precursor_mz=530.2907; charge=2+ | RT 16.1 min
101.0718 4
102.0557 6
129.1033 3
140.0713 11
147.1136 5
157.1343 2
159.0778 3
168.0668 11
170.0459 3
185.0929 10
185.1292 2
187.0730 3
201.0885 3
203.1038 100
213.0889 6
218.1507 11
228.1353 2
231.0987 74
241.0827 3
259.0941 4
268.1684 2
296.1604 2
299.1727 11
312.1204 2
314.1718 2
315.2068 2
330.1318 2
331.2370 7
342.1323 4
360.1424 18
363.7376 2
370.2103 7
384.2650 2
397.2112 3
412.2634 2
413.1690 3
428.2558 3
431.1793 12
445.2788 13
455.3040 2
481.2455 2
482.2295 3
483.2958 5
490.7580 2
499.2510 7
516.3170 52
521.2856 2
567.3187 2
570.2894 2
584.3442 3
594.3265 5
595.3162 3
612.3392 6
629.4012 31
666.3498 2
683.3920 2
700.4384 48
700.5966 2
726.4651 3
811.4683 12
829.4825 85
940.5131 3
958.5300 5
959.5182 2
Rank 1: TEEAIANLAK
Reliability: 0.99
Next best: -
Chemical formula: C45H78N12O17
Calculated mass: 1058.5608 Da
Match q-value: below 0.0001
Protein match: Adenylyl-sulfate reductase (DEACI_0465, A0A8S0XAH9)
Protein's organism: Acididesulfobacillus acetoxydans
Explained peaks:
102.0557 → imm(E)
129.1033 → y1-H2O
147.1136 → y1
157.1343 → AI-CO internal
185.1292 → AI internal
201.0885 → EA internal
203.1038 → a2
213.0889 → b2-H2O
218.1507 → y2
228.1353 → NL internal
231.0987 → b2
241.0827 → EE-H2O internal
259.0941 → EE internal
296.1604 → EAI-H2O internal
299.1727 → IAN internal
312.1204 → EEA-H2O internal
314.1718 → EAI internal
315.2068 → y6++
330.1318 → EEA internal
331.2370 → y3
342.1323 → b3-H2O
360.1424 → b3
370.2103 → AIAN internal
413.1690 → b4-H2O
428.2558 → y4-NH3
431.1793 → b4
445.2788 → y4
516.3170 → y5
521.2856 → parent-H2O++
629.4012 → y6
700.4384 → y7
811.4683 → y8-H2O
829.4825 → y8
940.5131 → y9-H2O
958.5300 → y9

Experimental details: The sample derives from Acididesulfobacillus acetoxydans. Sample details: strain: DSM 29876; material: cells; medium: anoxic basal medium with glycerol and yeast extract; time: mid-exponential phase; treatment: sulfate as electron acceptor (20 mM sulfate). The protease used was trypsin. Spectra were recorded on Orbitrap Exploris 480 using HCD fragmentation.